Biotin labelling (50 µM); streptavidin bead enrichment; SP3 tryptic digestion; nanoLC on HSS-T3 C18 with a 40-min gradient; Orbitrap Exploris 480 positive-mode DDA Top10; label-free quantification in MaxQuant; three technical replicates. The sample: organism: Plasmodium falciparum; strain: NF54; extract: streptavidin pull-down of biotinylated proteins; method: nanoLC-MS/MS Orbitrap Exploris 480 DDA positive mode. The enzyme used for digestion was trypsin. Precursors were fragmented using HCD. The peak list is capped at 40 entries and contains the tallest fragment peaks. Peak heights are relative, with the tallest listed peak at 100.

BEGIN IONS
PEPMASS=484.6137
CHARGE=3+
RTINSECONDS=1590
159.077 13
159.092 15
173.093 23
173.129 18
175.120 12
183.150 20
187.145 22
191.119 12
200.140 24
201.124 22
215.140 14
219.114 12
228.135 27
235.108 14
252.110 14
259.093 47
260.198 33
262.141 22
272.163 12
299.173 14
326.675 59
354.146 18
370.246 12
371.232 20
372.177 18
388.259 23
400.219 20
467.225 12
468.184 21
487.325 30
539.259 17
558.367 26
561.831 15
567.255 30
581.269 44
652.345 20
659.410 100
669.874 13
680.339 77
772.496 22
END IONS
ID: ISEHNVITAVQLK [99%]
Mods: none; Theoretical neutral mass: 1450.8144 Da; Matched intensity: 69%; Cleavages seen: 11 of 12; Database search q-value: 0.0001; Stretches of unproven order: L12-K13
Fragment assignments: 173.093: internal TA, 173.129: a2, 187.145: internal IT-CO, 200.140: internal VQ-CO, 201.124: b2, 215.140: internal IT, 228.135: internal VQ, 252.110: internal HN, 260.198: y2, 272.163: internal TAV, 299.173: internal AVQ, 370.246: y3-H2O, 371.232: y3-NH3, 388.259: y3, 400.219: internal TAVQ, 467.225: b4, 468.184: internal SEHN, 487.325: y4, 558.367: y5, 561.831: y10^2, 581.269: b5, 652.345: a6, 659.410: y6, 669.874: y12^2, 680.339: b6, 772.496: y7